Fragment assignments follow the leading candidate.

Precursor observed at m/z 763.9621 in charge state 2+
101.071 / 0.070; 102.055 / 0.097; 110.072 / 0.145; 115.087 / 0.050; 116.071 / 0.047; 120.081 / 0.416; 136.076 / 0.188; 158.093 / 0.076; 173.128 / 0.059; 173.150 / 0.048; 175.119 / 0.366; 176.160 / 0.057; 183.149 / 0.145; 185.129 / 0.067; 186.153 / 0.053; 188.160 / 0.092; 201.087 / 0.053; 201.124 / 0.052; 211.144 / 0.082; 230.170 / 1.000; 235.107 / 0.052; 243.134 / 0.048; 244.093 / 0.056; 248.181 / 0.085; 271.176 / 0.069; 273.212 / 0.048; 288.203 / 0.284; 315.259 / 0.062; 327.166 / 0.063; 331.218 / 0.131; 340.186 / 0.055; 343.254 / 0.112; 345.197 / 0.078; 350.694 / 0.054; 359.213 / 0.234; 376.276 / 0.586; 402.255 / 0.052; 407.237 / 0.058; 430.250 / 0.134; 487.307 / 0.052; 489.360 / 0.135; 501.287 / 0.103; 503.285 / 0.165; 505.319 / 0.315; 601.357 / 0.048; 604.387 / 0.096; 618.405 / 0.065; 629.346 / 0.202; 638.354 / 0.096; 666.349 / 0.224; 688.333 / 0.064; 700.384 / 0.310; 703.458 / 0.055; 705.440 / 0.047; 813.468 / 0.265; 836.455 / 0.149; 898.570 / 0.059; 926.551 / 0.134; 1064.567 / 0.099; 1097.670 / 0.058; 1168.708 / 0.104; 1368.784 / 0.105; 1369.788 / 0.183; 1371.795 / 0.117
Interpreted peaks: 175.119 y(1)+ | 288.203 y(2)+ | 898.570 y(8)+ | 1097.670 y(10)+ | 1168.708 y(11)+ | 359.213 b(1)+ | 430.250 b(2)+ | 501.287 b(3)+ | 629.346 b(4)+ | 700.384 b(5)+ | 813.468 b(6)+ | 926.551 b(7)+ | 158.093 y(1)-NH3+ | 271.176 y(2)-NH3+ | 331.218 a(1)+ | 402.255 a(2)+ | 101.071 imm(Q) | 102.055 imm(E) | 230.170 whole tag
Hits:
* (tmt)-EAAQALLLAELR (near certain)
Mods: a TMT 6/10/11-plex tag on the N-terminus
Formula: C65[13C]4H120N17[15N]O20
Theoretical neutral mass: 1525.9031 Da
Mass error: +4.3 ppm
Explained intensity: 43%
Cleavages seen: 9 of 11
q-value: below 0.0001
Organism: Mus musculus
Measured neutral mass: 1525.910 Da
Residues the ladder does not order: L8-E10

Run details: Sampled organism(s): Mus musculus. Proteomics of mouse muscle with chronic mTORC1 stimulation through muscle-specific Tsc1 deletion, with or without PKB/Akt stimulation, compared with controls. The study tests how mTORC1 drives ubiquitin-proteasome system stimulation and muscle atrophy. Sample conditions: material: skeletal muscle. Digestion of the proteins employed trypsin. Instrument | Q Exactive HF.